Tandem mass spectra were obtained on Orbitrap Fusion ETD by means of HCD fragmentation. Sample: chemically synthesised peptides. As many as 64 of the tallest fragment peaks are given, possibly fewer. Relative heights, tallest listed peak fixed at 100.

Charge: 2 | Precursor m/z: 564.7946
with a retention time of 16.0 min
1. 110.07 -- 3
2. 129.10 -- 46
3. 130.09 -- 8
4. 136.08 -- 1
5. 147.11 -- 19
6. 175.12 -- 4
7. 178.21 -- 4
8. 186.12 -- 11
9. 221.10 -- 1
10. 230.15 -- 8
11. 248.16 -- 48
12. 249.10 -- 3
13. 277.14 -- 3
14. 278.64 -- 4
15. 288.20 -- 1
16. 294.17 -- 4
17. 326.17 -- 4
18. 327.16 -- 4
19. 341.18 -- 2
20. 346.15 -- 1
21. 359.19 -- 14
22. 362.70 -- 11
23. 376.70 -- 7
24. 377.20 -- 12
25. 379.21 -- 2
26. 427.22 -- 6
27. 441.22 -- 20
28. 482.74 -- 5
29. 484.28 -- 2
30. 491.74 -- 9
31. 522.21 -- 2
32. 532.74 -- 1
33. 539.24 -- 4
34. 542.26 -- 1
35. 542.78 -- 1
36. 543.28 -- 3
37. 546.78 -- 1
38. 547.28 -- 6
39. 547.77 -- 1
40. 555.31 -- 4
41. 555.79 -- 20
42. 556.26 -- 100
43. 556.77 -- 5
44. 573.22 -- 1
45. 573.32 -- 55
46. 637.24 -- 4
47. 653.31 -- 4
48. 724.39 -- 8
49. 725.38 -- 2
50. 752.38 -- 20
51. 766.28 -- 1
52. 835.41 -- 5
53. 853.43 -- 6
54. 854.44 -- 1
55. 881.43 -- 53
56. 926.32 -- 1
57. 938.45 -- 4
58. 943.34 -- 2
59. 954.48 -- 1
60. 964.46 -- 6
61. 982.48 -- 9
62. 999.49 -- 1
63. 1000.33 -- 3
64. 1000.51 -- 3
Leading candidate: HRFDPVETK, very high
PTMs: none; Theoretical neutral mass: 1127.5724 Da; Bond coverage: 6 of 8; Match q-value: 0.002
Peak labels: b4 = 556.26, y5 = 573.32, b7 = 881.43, y2 = 248.16, y1-H2O = 129.10, b7(2+) = 441.22, p-H2O(2+) = 555.79, b6 = 752.38, y1 = 147.11, y3-H2O = 359.19, y3 = 377.20, b8 = 982.48, b8(2+) = 491.74, a6 = 724.39, y2-H2O = 230.15, y1-NH3 = 130.09, b6(2+) = 376.70, b8-H2O = 964.46, a7 = 853.43, int PVET = 427.22, b8-H2O(2+) = 482.74, y7 = 835.41, b2 = 294.17, b5(2+) = 327.16, b4-NH3 = 539.24, b5 = 653.31, int PVE = 326.17, b4(2+) = 278.64, immonium H = 110.07, b2-NH3 = 277.14, a7 isotope = 854.44, a8 = 954.48